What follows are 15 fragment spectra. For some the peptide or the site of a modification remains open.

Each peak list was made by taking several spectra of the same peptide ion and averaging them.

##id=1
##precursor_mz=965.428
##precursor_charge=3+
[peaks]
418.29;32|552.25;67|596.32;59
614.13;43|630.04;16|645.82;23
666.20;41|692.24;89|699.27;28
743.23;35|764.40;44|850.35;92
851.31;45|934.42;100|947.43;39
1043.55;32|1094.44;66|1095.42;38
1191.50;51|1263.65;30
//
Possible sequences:
  LRPGQPDAVQ(+0.98)EASTSDM(+15.99)EDASTSSGGQR - favoured
  LRPGQPDAVQEASTSDM(+15.99)EDASTSSGGQ(+0.98)R - outside chance
  LRPGQ(+0.98)PDAVQEASTSDM(+15.99)EDASTSSGGQR - outside chance
Peak annotations for the first candidate: 418.29: b8 2+ | 552.25: b5 | 692.24: y7 | 764.40: b7 | 850.35: y9 | 851.31: y9 isotope | 934.42: b9 | 1094.44: y11 | 1095.42: y11 isotope | 1263.65: b12

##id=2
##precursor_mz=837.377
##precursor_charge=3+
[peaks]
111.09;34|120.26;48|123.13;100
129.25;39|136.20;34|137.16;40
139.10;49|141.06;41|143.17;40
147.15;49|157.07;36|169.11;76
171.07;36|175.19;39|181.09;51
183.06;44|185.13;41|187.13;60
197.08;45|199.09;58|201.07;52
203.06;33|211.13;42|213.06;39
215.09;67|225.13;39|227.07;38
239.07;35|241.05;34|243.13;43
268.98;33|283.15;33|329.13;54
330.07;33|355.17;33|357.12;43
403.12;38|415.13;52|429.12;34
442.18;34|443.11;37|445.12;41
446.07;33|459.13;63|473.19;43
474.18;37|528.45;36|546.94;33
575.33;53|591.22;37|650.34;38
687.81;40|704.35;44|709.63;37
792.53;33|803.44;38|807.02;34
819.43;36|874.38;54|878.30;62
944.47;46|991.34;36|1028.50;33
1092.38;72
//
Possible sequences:
  LDM(+15.99)EEEDIVDNVM(+15.99)AAVEEAVEK - probable
Formula: C103H168N24O44S2
Bond coverage: 7 of 21
Peak annotations: 147.15: y1 | 201.07: a2 | 575.33: y5 | 704.35: y6 | 803.44: y7 | 874.38: y8 or y16 2+ | 878.30: b7 | 991.34: b8 | 1092.38: y10

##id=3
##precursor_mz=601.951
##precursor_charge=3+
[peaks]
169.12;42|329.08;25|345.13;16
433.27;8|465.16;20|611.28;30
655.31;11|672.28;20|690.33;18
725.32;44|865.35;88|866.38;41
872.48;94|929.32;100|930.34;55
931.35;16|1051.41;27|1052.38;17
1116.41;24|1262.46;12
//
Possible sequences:
  NVLTNFWGM(+15.99)NFTTDK - probable
Formula: C81H118N20O25S
Bond coverage: 5 of 14
Peak annotations: 345.13: y3-H2O or b6 2+ | 465.16: y8 2+ | 611.28: y5 | 672.28: b6-NH3 | 725.32: y6 | 872.48: y7 | 929.32: y8 | 930.34: y8 isotope | 1262.46: y10

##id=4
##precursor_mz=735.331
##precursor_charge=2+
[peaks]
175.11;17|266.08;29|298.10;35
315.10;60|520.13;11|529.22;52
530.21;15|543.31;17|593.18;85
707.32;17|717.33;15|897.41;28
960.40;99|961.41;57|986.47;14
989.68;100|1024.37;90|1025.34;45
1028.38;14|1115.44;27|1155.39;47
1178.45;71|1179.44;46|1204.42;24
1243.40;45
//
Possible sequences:
  NLSMGM(+15.99)NLNNM(+15.99)AK - probable
Formula: C57H100N18O21S3
Bond coverage: 3 of 12
Peak annotations: 298.10: b3-NH3 | 315.10: b3 | 593.18: y5 | 1024.37: y9 | 1025.34: y9 isotope | 1155.39: y10

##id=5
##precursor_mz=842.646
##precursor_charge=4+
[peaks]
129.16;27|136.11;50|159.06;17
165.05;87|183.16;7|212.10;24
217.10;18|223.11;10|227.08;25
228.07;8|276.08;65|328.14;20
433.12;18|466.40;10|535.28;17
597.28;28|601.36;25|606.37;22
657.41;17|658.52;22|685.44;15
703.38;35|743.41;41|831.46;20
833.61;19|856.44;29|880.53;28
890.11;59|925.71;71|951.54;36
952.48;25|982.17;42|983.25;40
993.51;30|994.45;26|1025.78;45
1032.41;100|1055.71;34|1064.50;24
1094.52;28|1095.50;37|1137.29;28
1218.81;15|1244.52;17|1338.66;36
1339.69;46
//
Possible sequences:
  M(+15.99)QPGYDHSYYFIATFVDDHIAHHAQFLK - secure
Formula: C157H215N39O43S
Bond coverage: 14 of 27
Peak annotations: 129.16: y1-H2O | 136.11: imm. Y | 276.08: b2 | 535.28: y4 | 601.36: y10 2+ | 606.37: y5 | 703.38: b11 2+ | 743.41: y6 | 880.53: y7 | 890.11: y15 2+ | 925.71: y16 2+ | 951.54: y8 | 952.48: y8 isotope | 982.17: y17 2+ | 1055.71: y18 2+ | 1064.50: y9 | 1095.50: b9 | 1137.29: y19 2+ | 1218.81: y20 2+ | 1244.52: b21 2+

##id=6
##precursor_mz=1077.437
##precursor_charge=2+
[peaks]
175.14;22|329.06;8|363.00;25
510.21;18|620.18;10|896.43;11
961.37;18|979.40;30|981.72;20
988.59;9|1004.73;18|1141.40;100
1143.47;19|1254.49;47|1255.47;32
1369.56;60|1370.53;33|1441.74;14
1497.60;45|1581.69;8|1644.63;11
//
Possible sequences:
  NTM(+15.99)M(+15.99)M(+15.99)GADLYETEDEISR - probable
Formula: C85H136N22O37S3
Bond coverage: 7 of 17
Peak annotations: 175.14: y1 | 363.00: b3 | 510.21: b4 | 896.43: y15 2+ | 961.37: y8-NH3 | 1141.40: y9 | 1254.49: y10 | 1255.47: y10 isotope | 1369.56: y11 | 1370.53: y11 isotope | 1497.60: y13 | 1644.63: y14

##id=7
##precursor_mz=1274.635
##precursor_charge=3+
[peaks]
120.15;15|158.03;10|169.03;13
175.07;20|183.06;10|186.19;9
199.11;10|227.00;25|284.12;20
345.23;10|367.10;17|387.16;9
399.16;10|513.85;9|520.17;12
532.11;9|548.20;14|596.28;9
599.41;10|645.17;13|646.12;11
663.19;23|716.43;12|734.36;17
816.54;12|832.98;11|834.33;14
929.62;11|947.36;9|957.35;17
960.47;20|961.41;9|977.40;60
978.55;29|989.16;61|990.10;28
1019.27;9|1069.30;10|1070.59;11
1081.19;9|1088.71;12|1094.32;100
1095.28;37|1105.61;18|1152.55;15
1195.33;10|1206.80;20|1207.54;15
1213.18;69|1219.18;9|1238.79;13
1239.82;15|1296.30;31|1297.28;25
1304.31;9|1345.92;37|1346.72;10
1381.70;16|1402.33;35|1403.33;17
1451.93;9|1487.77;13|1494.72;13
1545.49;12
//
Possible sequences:
  N(+0.98)APEGTYDAVIVDSSDPIGPAQELFEKPFFQLVAR - secure
Formula: C174H261N41O56
Bond coverage: 18 of 34
Peak annotations: 120.15: imm. F | 158.03: y1-NH3 | 169.03: b2-H2O | 175.07: y1 | 284.12: b3 | 345.23: y3 | 734.36: b7 | 960.47: y8-NH3 or y16 2+ | 977.40: y8 | 978.55: y8 isotope | 989.16: y17 2+ | 1019.27: b10 | 1094.32: y19 2+ | 1105.61: y9 | 1195.33: y21 2+ | 1238.79: y22 2+ | 1296.30: y23 2+ | 1345.92: y24 2+ | 1381.70: y11 | 1402.33: y25 2+ | 1451.93: y26 2+ | 1487.77: y27 2+ | 1494.72: y12 | 1545.49: b29 2+

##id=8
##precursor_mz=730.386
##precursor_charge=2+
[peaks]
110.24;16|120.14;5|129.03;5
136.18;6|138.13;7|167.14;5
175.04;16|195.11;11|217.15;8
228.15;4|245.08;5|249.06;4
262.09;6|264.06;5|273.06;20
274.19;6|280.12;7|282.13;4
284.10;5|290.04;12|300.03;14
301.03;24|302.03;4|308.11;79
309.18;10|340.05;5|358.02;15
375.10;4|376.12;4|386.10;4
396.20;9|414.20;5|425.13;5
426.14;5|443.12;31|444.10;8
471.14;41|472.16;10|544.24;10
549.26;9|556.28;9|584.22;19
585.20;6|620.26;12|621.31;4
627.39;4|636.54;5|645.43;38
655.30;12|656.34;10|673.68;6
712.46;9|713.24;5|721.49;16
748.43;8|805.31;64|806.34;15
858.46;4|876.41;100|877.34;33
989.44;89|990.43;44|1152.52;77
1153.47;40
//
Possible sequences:
  LGHYIAGQASSSIR - secure
Formula: C63H102N20O20
Bond coverage: 11 of 13
Peak annotations: 175.04: y1 | 280.12: a3 | 290.04: b3-H2O | 308.11: b3 | 375.10: y3 | 443.12: a4 | 471.14: b4 | 472.16: b4 isotope | 549.26: y5 | 556.28: a5 | 584.22: b5 | 585.20: b5 isotope | 620.26: y6 | 621.31: y6 isotope | 627.39: a6 | 645.43: y12 2+ | 655.30: b6 | 673.68: y13 2+ | 721.49: parent-H2O 2+ | 748.43: y7 | 805.31: y8 | 806.34: y8 isotope | 858.46: y9-H2O | 876.41: y9 | 877.34: y9 isotope | 989.44: y10 | 990.43: y10 isotope | 1152.52: y11 | 1153.47: y11 isotope

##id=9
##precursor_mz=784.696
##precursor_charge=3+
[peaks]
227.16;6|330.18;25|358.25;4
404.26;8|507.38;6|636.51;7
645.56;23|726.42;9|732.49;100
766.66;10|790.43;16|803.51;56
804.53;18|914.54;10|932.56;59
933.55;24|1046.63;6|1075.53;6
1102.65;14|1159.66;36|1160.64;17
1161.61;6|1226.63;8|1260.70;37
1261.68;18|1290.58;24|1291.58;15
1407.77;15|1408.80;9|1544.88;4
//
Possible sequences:
  QAM(+15.99)GQFEHFTGGIEAPESLMR - probable
Formula: C101H154N28O33S2
Bond coverage: 9 of 20
Peak annotations: 330.18: b3-NH3 | 404.26: b4 | 645.56: b12-H2O 2+ | 732.49: y6 | 766.66: b14-H2O 2+ | 790.43: b7-H2O | 803.51: y7 | 804.53: y7 isotope | 914.54: y8-H2O | 932.56: y8 | 933.55: y8 isotope | 1075.53: b9-NH3 | 1102.65: y10 | 1159.66: y11 | 1160.64: y11 isotope | 1260.70: y12 | 1261.68: y12 isotope | 1290.58: b12-NH3 | 1291.58: b12-NH3 isotope | 1407.77: y13 | 1408.80: y13 isotope | 1544.88: y14

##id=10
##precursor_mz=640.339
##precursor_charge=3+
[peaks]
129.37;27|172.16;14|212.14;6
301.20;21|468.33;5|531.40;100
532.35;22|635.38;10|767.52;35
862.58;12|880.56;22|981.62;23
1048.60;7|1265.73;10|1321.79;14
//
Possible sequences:
  LLNGEAGPWTIHVPTGEK - probable
Formula: C87H135N23O26
Bond coverage: 5 of 17
Peak annotations: 531.40: y5 | 532.35: y5 isotope | 767.52: y7 | 862.58: y8-H2O | 880.56: y8 | 981.62: y9 | 1321.79: y12

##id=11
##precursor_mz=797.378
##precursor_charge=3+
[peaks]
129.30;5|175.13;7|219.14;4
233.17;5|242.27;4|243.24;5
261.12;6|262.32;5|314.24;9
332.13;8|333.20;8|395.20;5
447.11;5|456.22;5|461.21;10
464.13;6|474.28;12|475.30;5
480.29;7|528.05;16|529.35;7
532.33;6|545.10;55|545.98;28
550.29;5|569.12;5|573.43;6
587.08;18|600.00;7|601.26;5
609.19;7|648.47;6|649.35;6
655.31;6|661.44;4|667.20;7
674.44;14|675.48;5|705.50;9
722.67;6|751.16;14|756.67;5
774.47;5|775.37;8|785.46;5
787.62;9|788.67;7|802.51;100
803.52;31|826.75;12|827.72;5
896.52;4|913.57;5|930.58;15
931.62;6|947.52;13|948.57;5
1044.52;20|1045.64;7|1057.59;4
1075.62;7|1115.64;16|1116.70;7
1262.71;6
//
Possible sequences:
  LQEFHYHSSSVQC(+57.02)IEALGER - secure
Formula: C103H156N30O34S
Bond coverage: 8 of 19
Peak annotations: 175.13: y1 | 242.27: b2 | 474.28: y4 | 475.30: y4 isotope | 655.31: b5 | 674.44: y6 | 675.48: y6 isotope | 802.51: b13 2+ | 930.58: y8-NH3 | 931.62: y8-NH3 isotope | 947.52: y8 | 948.57: y8 isotope | 1057.59: y9-H2O | 1075.62: y9

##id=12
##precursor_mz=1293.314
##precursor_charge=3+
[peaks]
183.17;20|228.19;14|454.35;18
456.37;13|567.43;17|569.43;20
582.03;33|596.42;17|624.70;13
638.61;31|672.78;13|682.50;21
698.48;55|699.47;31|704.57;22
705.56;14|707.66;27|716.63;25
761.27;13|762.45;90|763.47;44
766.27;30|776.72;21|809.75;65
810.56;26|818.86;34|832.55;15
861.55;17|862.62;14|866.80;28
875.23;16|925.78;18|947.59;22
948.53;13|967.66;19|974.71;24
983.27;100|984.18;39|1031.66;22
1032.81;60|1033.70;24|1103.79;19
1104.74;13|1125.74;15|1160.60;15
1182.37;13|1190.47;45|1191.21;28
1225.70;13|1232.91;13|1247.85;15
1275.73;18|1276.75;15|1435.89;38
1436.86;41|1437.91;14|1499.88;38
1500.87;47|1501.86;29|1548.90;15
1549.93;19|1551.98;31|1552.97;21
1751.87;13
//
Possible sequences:
  RAPELHQDTNISSVSITDVWEPIEEGLVPLEM(+15.99)TR - secure
Formula: C168H269N45O58S
Bond coverage: 21 of 33
Peak annotations: 228.19: b2 | 454.35: b4 | 567.43: b5 | 582.03: b10 2+ | 638.61: b11 2+ | 704.57: b6 | 762.45: y6 | 763.47: y6 isotope | 818.86: b15 2+ | 832.55: b7 | 861.55: y7 | 875.23: b16 2+ | 925.78: b17 2+ | 947.59: b8 | 948.53: b8 isotope | 974.71: y8 | 983.27: b18 2+ | 1031.66: y9 | 1032.81: b19 2+ | 1125.74: b20 2+ | 1160.60: y10 | 1190.47: b21 2+ | 1275.73: b11 | 1276.75: b11 isotope | 1499.88: y13 | 1548.90: b14 | 1549.93: b28-H2O 2+

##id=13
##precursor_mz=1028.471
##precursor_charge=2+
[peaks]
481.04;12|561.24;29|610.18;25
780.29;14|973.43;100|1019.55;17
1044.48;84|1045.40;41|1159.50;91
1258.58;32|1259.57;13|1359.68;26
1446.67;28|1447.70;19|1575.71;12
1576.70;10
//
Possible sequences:
  N(+0.98)TTYESTVDAPSIDEEKR - probable
Formula: C85H134N22O37
Bond coverage: 8 of 17
Peak annotations: 481.04: b4 | 561.24: y4 | 610.18: b5 | 780.29: b7-H2O | 973.43: y8 | 1019.55: parent-H2O 2+ | 1044.48: y9 | 1045.40: y9 isotope | 1159.50: y10 | 1258.58: y11 | 1259.57: y11 isotope | 1359.68: y12 | 1446.67: y13 | 1447.70: y13 isotope | 1575.71: y14 | 1576.70: y14 isotope

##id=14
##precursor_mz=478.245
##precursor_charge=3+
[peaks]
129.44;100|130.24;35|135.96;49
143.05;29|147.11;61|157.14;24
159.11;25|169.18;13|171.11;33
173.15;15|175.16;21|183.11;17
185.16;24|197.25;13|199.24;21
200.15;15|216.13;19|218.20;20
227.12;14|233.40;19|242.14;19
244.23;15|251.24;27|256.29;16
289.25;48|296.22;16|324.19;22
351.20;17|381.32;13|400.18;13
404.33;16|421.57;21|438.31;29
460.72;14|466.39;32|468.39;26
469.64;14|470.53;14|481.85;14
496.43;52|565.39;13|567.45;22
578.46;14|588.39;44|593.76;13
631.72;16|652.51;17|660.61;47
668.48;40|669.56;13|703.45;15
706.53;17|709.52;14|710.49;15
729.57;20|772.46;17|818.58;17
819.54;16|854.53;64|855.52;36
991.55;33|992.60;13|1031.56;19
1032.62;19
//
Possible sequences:
  LGASLHWTYDAAK - secure
Formula: C66H97N17O19
Bond coverage: 11 of 12
Peak annotations: 135.96: imm. Y | 147.11: y1 | 159.11: imm. W | 171.11: b2 | 218.20: y2 | 242.14: b3 | 289.25: y3 | 404.33: y4 | 496.43: y8 2+ | 567.45: y5 | 660.61: y12 2+ | 668.48: y6 | 669.56: y6 isotope | 854.53: y7 | 855.52: y7 isotope | 991.55: y8 | 992.60: y8 isotope

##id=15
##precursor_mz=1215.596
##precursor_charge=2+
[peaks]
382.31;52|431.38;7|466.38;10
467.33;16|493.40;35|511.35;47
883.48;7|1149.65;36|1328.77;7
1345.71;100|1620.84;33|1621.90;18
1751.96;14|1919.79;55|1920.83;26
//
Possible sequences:
  PAAGITPAMFGAPVTEQEAEDLSK - uncertain
Peak annotations: 382.31: a5 | 493.40: b6-H2O | 511.35: b6 | 1149.65: y10 | 1328.77: y12-NH3 | 1345.71: y12 | 1620.84: y15 | 1751.96: y16 | 1919.79: y18 | 1920.83: y18 isotope

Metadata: Organism: Zea mays. Which fragmentation method? HCD. Fragments were measured at unit resolution, so match them within 0.5 m/z.